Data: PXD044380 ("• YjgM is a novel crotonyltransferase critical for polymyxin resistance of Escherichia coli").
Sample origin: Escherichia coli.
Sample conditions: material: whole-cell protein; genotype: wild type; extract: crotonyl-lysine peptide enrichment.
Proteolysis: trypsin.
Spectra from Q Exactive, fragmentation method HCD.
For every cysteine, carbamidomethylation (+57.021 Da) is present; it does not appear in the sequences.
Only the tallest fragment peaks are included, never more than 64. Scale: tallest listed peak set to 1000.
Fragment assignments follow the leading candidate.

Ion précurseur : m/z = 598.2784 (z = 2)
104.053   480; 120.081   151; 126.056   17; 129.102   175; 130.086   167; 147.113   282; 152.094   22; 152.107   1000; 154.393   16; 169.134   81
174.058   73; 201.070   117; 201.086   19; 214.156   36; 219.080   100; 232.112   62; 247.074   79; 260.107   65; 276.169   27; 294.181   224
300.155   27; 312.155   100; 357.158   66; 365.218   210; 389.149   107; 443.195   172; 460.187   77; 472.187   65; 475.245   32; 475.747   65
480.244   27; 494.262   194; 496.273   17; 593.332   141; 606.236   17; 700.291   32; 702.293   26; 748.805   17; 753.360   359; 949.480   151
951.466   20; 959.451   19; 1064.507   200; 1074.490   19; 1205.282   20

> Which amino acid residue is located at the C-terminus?
Lysine, i.e. K.

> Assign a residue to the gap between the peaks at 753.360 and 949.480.
Measured gap 196.120 versus residue mass 196.121: a match to lysine (K) with crotonylation.

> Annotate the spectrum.
- y1, 147.113
- y2, 294.181
- y3, 365.218
- y4, 494.262
- y5, 593.332
- y6, 753.360
- y7, 949.480
- y7²⁺, 475.245
- y8, 1064.507
- b2, 247.074
- b3, 443.195
- b5, 702.293
- y1-H2O, 129.102
- y1-NH3, 130.086
- y2-H2O, 276.169
- a2, 219.080
- int(EA), 201.086
- int(CV-CO), 232.112
- int(CV), 260.107
- int(VEA), 300.155
- int(DK[Crotonyl]), 312.155
- int(K[Crotonyl]C), 357.158
- int(CVE), 389.149
- int(CVEA), 460.187
- int(DK[Crotonyl]C), 472.187
- M immonium, 104.053
- F immonium, 120.081

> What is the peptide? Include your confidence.
  MDK[Crotonyl]CVEAFK (confidence 0.99)

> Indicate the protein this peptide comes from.
Ribosome-recycling factor (frr, P0A807), residues 13 to 21.

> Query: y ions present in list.
y1, y2, y3, y4, y5, y6, y7 and y8.

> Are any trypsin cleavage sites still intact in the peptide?
It has none.

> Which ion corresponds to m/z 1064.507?
The signal at m/z 1064.507 is annotated y8: the last 8 residues (DKCVEAFK), charge 1+.